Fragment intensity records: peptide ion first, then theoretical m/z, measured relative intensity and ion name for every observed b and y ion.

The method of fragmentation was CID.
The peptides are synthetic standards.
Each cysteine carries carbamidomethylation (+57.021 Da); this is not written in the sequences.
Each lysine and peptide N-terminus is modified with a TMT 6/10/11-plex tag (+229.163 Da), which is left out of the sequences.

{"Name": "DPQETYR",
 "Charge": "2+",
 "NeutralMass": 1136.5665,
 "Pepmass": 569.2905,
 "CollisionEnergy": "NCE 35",
 "MZ": [175.119, 338.182, 345.197, 439.230, 442.250, 699.351, 793.384, 800.399, 963.462],
 "ab": [400, 200, 6498, 1700, 200, 1999, 9999, 1000, 600],
 "annotation": ["y1", "y2", "b1", "y3", "b2", "b4", "y6", "b5", "b6"]}

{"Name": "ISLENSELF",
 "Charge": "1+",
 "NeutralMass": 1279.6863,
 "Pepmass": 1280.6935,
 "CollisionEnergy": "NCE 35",
 "MZ": [430.286, 543.370, 672.413, 786.456, 873.488, 1002.531, 1115.615],
 "ab": [600, 800, 2300, 1999, 1899, 9999, 9901],
 "annotation": ["b2", "b3", "b4", "b5", "b6", "b7", "b8"]}

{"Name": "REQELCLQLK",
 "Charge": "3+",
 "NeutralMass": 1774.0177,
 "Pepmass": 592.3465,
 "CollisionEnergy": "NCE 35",
 "MZ": [193.639, 258.161, 322.190, 365.755, 376.276, 386.711, 443.253, 445.770, 489.360, 502.312, 515.314, 523.269, 566.833, 579.811, 617.418, 630.863, 643.372, 695.384, 700.382, 730.502, 772.415, 885.499, 890.533, 1003.617, 1045.530, 1132.660, 1158.614, 1260.718, 1286.672, 1399.756],
 "ab": [200, 600, 500, 100, 7099, 5200, 1500, 200, 9999, 100, 900, 7099, 1200, 2199, 5898, 400, 9901, 500, 4099, 3701, 1000, 1000, 1600, 1000, 600, 200, 700, 200, 300, 100],
 "annotation": ["b1^2", "b2^2", "b3^2", "y4^2", "y1", "b4^2", "b5^2", "y5^2", "y2", "y6^2", "b2", "b6^2", "y7^2", "b7^2", "y3", "y8^2", "b3", "y9^2", "b9^2", "y4", "b4", "b5", "y5", "y6", "b6", "y7", "b7", "y8", "b8", "b9"]}

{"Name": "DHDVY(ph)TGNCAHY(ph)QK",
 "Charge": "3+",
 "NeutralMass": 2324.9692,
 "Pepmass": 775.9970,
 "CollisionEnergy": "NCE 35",
 "MZ": [241.632, 299.145, 345.197, 374.186, 376.276, 442.715, 470.194, 478.234, 482.256, 504.334, 520.718, 549.229, 558.249, 597.283, 606.250, 615.270, 643.781, 686.266, 694.305, 696.351, 747.364, 790.314, 815.820, 865.354, 884.423, 911.828, 922.867, 939.381, 955.460, 975.858, 991.397, 1040.429, 1097.450, 1115.491, 1211.493, 1229.534, 1286.555, 1371.524, 1387.603, 1442.561, 1579.620, 1630.632],
 "ab": [300, 100, 5600, 500, 5898, 6201, 1100, 1999, 1999, 6098, 1600, 2700, 3000, 8900, 1800, 3300, 3200, 3601, 4699, 8100, 8398, 2099, 1600, 8398, 3000, 2099, 2500, 1899, 2300, 1899, 9999, 1999, 1200, 600, 2099, 300, 500, 500, 200, 1400, 200, 300],
 "annotation": ["b2^2", "b3^2", "b1", "y3^2", "y1", "y4^2", "b5^2", "y5^2", "b2", "y2", "b6^2", "b7^2", "y6^2", "b3", "b8^2", "y7^2", "y8^2", "b9^2", "y9^2", "b4", "y3", "b11^2", "y10^2", "y11^2", "y4", "b12^2", "y12^2", "b5", "y5", "b13^2", "y13^2", "b6", "b7", "y6", "b8", "y7", "y8", "b9", "y9", "b10", "b11", "y10"]}

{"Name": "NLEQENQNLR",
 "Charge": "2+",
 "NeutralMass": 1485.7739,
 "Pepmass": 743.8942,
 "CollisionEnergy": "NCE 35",
 "MZ": [288.203, 322.677, 344.213, 402.246, 451.228, 457.297, 530.305, 586.340, 644.347, 714.398, 773.390, 843.441, 901.449, 957.484, 1030.491, 1085.542, 1143.575, 1199.585, 1312.669],
 "ab": [600, 200, 5400, 600, 100, 3601, 1600, 9999, 8700, 4699, 1999, 8700, 7597, 3000, 5297, 2300, 4499, 2400, 2900],
 "annotation": ["y2", "y5^2", "b1", "y3", "y7^2", "b2", "y4", "b3", "y5", "b4", "y6", "b5", "y7", "b6", "y8", "b7", "y9", "b8", "b9"]}

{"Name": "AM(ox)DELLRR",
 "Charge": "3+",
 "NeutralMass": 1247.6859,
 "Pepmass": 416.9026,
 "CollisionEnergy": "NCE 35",
 "MZ": [175.119, 222.656, 279.198, 301.207, 331.220, 343.719, 401.233, 444.304, 448.243, 537.794, 563.270, 692.312],
 "ab": [600, 100, 2600, 100, 100, 9999, 200, 300, 200, 600, 2199, 600],
 "annotation": ["y1", "y3^2", "y4^2", "b1", "y2", "y5^2", "y6^2", "y3", "b2", "b7^2", "b3", "b4"]}

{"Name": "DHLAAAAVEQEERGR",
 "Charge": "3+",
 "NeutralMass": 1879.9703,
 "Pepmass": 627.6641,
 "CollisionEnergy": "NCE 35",
 "MZ": [194.624, 232.140, 241.632, 259.146, 298.174, 323.667, 333.692, 345.197, 369.211, 387.696, 388.242, 404.729, 440.248, 452.218, 482.256, 489.782, 501.752, 517.284, 537.270, 554.303, 572.789, 595.340, 608.307, 643.826, 646.327, 666.377, 682.854, 700.368, 737.414, 747.375, 768.898, 774.385, 808.451, 825.426, 853.937, 879.489, 903.428, 978.557, 1002.496, 1073.533, 1107.600, 1144.571, 1215.608, 1235.658, 1286.645, 1364.701, 1493.743],
 "ab": [1600, 900, 400, 1899, 3300, 100, 7201, 3401, 9999, 1999, 2400, 7797, 3300, 400, 6401, 400, 800, 700, 700, 400, 800, 2099, 900, 3200, 400, 1600, 600, 1800, 1600, 1300, 8197, 1100, 1999, 2400, 3100, 2300, 700, 1100, 400, 300, 1600, 200, 100, 100, 100, 700, 800],
 "annotation": ["y3^2", "y2", "b2^2", "y4^2", "b3^2", "y5^2", "b4^2", "b1", "b5^2", "y6^2", "y3", "b6^2", "b7^2", "y7^2", "b2", "b8^2", "y8^2", "y4", "y9^2", "b9^2", "y10^2", "b3", "y11^2", "y12^2", "y5", "b4", "b11^2", "y13^2", "b5", "b12^2", "y14^2", "y6", "b6", "b13^2", "b14^2", "b7", "y7", "b8", "y8", "y9", "b9", "y10", "y11", "b10", "y12", "b11", "b12"]}

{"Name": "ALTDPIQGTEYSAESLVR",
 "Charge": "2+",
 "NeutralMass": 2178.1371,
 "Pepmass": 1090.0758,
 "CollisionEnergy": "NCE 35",
 "MZ": [414.291, 474.303, 515.339, 603.346, 630.366, 727.419, 761.415, 840.503, 924.479, 968.561, 1025.583, 1053.521, 1154.569, 1211.590, 1255.673, 1339.649, 1418.736, 1452.733, 1505.769, 1549.786, 1576.806, 1664.813, 1705.848, 1765.860, 1878.944],
 "ab": [500, 400, 600, 100, 8300, 300, 300, 600, 700, 600, 300, 200, 200, 1000, 300, 500, 200, 100, 100, 9999, 100, 600, 400, 600, 400],
 "annotation": ["b2", "y4", "b3", "y5", "b4", "b5", "y7", "b6", "y8", "b7", "b8", "y9", "y10", "y11", "b10", "y12", "b11", "y13", "b12", "y14", "b13", "y15", "b14", "y16", "y17"]}

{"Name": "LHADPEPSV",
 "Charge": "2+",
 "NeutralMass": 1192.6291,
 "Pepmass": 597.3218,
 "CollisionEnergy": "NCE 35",
 "MZ": [302.171, 333.692, 343.254, 382.219, 431.214, 446.740, 480.313, 495.266, 528.266, 538.782, 551.350, 643.293, 666.377, 714.330, 763.430, 851.389, 892.473],
 "ab": [200, 700, 300, 300, 100, 3100, 800, 2199, 3100, 1800, 1300, 600, 8900, 200, 400, 200, 9999],
 "annotation": ["y3", "b4^2", "b1", "b5^2", "y4", "b6^2", "b2", "b7^2", "y5", "b8^2", "b3", "y6", "b4", "y7", "b5", "y8", "b6"]}

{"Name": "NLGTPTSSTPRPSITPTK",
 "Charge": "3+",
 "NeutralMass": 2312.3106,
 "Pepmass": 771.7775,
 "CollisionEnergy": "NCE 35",
 "MZ": [287.692, 344.213, 376.276, 438.274, 457.297, 477.323, 486.800, 514.319, 574.376, 613.377, 615.366, 663.901, 671.370, 675.424, 707.417, 712.419, 719.896, 750.933, 763.412, 788.508, 801.457, 813.467, 819.954, 849.983, 870.478, 875.540, 900.499, 919.004, 929.018, 969.528, 972.593, 985.560, 987.531, 1088.578, 1225.747, 1326.794, 1500.858, 1698.959],
 "ab": [175, 3332, 1754, 175, 2280, 526, 351, 2280, 4384, 2456, 5439, 877, 5087, 2106, 1053, 175, 351, 4211, 1228, 526, 351, 877, 526, 6313, 1930, 175, 2106, 351, 9999, 1404, 4736, 5966, 702, 1930, 175, 175, 175, 175],
 "annotation": ["y3^2", "b1", "y1", "y6^2", "b2", "y2", "y7^2", "b3", "y3", "y9^2", "b4", "y10^2", "b11^2", "y4", "y11^2", "b5", "b12^2", "y12^2", "b13^2", "y5", "y13^2", "b6", "b14^2", "y14^2", "b15^2", "y6", "b7", "b16^2", "y16^2", "b17^2", "y7", "y17^2", "b8", "b9", "y9", "y10", "y12", "y14"]}

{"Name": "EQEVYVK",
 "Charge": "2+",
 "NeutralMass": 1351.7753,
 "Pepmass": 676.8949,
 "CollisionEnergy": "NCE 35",
 "MZ": [359.213, 376.276, 475.344, 487.271, 616.314, 638.407, 715.382, 737.476, 866.518, 878.446, 977.514, 994.577],
 "ab": [3100, 9999, 2700, 2700, 6201, 6000, 4399, 4499, 2300, 4099, 7299, 4699],
 "annotation": ["b1", "y1", "y2", "b2", "b3", "y3", "b4", "y4", "y5", "b5", "b6", "y6"]}

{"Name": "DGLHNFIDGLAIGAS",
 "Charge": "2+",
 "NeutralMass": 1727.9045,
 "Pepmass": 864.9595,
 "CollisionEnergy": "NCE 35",
 "MZ": [345.197, 347.193, 418.230, 513.782, 515.303, 571.296, 588.335, 599.806, 652.362, 656.348, 691.867, 692.865, 703.362, 748.409, 766.405, 776.920, 812.438, 913.473, 1026.557, 1141.584, 1198.605, 1214.616, 1311.689, 1382.727, 1384.722],
 "ab": [200, 100, 100, 700, 300, 1300, 200, 3701, 400, 5400, 9999, 4699, 100, 4099, 400, 5600, 3300, 500, 1000, 1500, 200, 100, 900, 500, 100],
 "annotation": ["b1", "y4", "y5", "b7^2", "b3", "b8^2", "y7", "b9^2", "b4", "b10^2", "b11^2", "y14^2", "y8", "b12^2", "b5", "b13^2", "b14^2", "b6", "b7", "b8", "b9", "y12", "b10", "b11", "y14"]}

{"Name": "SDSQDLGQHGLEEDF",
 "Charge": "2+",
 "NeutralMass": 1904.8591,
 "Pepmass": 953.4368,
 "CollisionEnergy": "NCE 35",
 "MZ": [432.229, 487.714, 519.261, 572.767, 599.289, 627.799, 630.281, 647.320, 652.282, 684.341, 694.310, 709.304, 737.826, 748.863, 762.347, 795.339, 813.384, 846.363, 870.897, 875.431, 932.452, 1031.443, 1060.511, 1144.527, 1197.570, 1254.591, 1259.554, 1367.675, 1474.645],
 "ab": [1400, 300, 200, 600, 1200, 2800, 100, 500, 200, 2300, 100, 200, 300, 3701, 5898, 200, 3300, 2300, 9999, 2199, 1500, 1100, 3798, 2400, 2099, 400, 300, 200, 700],
 "annotation": ["b2", "y8^2", "b3", "y10^2", "b9^2", "b10^2", "y11^2", "b4", "y5", "b11^2", "y12^2", "y6", "y13^2", "b12^2", "b5", "y14^2", "b13^2", "y7", "b14^2", "b6", "b7", "y9", "b8", "y10", "b9", "b10", "y11", "b11", "y13"]}

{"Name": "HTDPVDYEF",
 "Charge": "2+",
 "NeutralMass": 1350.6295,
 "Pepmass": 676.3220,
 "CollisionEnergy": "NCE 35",
 "MZ": [295.129, 390.216, 447.730, 458.192, 468.277, 529.261, 573.219, 583.304, 593.783, 769.340, 779.425, 894.452, 1057.515, 1186.558],
 "ab": [200, 200, 2600, 300, 200, 2099, 100, 1600, 9999, 800, 1400, 1700, 1200, 100],
 "annotation": ["y2", "b5^2", "b6^2", "y3", "b2", "b7^2", "y4", "b3", "b8^2", "y6", "b5", "b6", "b7", "b8"]}